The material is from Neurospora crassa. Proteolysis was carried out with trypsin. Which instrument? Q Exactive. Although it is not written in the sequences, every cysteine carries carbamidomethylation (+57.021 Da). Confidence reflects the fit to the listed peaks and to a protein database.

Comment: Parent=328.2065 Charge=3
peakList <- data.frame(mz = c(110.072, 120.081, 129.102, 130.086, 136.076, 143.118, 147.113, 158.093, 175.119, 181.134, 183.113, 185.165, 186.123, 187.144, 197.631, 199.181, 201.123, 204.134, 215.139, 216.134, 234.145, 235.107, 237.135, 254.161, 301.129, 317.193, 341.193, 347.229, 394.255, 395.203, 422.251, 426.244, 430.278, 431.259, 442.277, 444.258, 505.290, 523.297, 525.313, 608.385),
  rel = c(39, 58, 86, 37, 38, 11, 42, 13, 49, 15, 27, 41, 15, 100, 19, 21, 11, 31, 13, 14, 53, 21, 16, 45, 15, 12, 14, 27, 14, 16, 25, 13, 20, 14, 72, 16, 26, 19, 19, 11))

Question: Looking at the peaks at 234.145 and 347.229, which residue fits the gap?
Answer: They sit 113.084 apart, and that matches leucine or isoleucine (L/I) (residue mass 113.084).

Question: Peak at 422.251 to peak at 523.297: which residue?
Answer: That is a gap of 101.046, so it matches threonine (T) (residue mass 101.048).

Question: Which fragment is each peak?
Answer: [(129.102, "y1-H2O"), (234.145, "y2"), (254.161, "b2"), (147.113, "y1"), (130.086, "y1-NH3"), (347.229, "y3"), (505.290, "b5-H2O"), (422.251, "b4"), (523.297, "b5"), (237.135, "b2-NH3"), (394.255, "a4"), (216.134, "y2-H2O"), (426.244, "internal-RPAT")]

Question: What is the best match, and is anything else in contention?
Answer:
#1 PRPATLLSK 99%

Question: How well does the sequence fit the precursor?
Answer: With a calculated m/z of 328.2063, the error comes to +0.6 ppm.

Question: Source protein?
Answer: Eukaryotic translation initiation factor 3 subunit B (prt-1, Q7S464), residues 635 to 643.